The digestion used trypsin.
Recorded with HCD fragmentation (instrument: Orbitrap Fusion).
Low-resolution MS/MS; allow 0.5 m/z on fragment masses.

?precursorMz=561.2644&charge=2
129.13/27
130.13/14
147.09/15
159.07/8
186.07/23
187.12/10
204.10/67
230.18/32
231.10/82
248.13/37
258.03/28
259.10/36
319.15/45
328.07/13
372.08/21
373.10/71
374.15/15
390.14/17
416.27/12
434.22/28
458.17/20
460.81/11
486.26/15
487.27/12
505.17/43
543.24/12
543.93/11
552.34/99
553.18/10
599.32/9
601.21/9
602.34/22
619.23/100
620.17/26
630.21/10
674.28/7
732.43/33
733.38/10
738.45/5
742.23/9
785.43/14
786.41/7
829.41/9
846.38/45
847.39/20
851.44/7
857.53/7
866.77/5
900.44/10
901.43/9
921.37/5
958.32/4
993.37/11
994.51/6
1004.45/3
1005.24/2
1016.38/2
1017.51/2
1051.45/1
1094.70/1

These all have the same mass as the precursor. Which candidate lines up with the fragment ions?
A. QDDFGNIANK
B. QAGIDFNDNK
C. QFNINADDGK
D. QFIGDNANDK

Answer: C, QFNINADDGK. The number of matched b and y ions is 2 for A, 3 for B, 10 for C and 4 for D.

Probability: 99%
Matched peaks: 147.09 y1, 204.10 y2, 319.15 y3, 434.22 y4, 505.17 y5, 619.23 y6, 732.43 y7, 846.38 y8, 993.37 y9, 390.14 b3, 129.13 y1-H2O, 186.07 y2-H2O, 601.21 y6-H2O, 829.41 y8-NH3, 258.03 b2-H2O, 259.10 b2-NH3, 372.08 b3-H2O, 373.10 b3-NH3, 486.26 b4-NH3, 599.32 b5-H2O, 785.43 b7-H2O, 900.44 b8-H2O, 958.32 b9-NH3, 248.13 a2, 552.34 precursor-H2O++, 374.15 b3-NH3 isotope, 620.17 y6 isotope, 733.38 y7 isotope, 847.39 y8 isotope, 994.51 y9 isotope